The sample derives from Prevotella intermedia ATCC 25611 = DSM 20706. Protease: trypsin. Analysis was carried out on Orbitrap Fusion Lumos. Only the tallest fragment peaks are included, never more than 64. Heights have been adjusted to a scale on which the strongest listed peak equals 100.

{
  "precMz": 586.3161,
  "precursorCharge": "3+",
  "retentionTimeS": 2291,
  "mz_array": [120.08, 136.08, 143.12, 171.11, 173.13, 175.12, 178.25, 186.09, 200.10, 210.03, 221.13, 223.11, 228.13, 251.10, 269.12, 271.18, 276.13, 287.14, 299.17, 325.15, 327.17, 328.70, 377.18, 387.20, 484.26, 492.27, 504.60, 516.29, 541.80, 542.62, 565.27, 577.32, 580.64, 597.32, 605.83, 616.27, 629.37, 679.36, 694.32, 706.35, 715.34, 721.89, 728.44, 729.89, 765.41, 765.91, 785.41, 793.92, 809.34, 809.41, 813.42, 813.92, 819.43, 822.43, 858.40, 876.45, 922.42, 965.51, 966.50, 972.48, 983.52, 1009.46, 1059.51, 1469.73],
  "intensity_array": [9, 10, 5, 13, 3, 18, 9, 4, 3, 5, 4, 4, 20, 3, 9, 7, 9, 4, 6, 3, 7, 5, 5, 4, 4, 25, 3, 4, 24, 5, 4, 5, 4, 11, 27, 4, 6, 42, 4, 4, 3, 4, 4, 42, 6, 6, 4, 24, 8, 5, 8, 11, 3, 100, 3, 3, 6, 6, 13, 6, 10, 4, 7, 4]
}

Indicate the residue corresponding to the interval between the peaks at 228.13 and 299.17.
They sit 71.04 apart, and that matches alanine (A) (residue mass 71.04).

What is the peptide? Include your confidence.
#1 IGGATFQVPTEIRPDR - 99%

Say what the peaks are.
ion	m/z
imm. F	120.08
a2+	143.12
b2+	171.11
y1+	175.12
GGA internal	186.09
b3+	228.13
a4+	271.18
FQ internal	276.13
GGAT internal	287.14
b4+	299.17
y5++	328.70
TFQ internal	377.18
y3+	387.20
y8++	492.27
y9++	541.80
prec-NH3+++	580.64
y10-NH3++	597.32
y10++	605.83
y11++	679.36
y12++	729.89
y13++	765.41
y13++ M+1	765.91
y14++	793.92
y15-H2O++	813.42
y15-NH3++	813.92
y15++	822.43
y8-H2O+	965.51
y8-NH3+	966.50
y8+	983.52

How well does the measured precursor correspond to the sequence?
The m/z calculates to 586.3162, so the error is -0.2 ppm.

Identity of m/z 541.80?
The ion at m/z 541.80 is y9++, corresponding to the last 9 residues (VPTEIRPDR), charge 2+.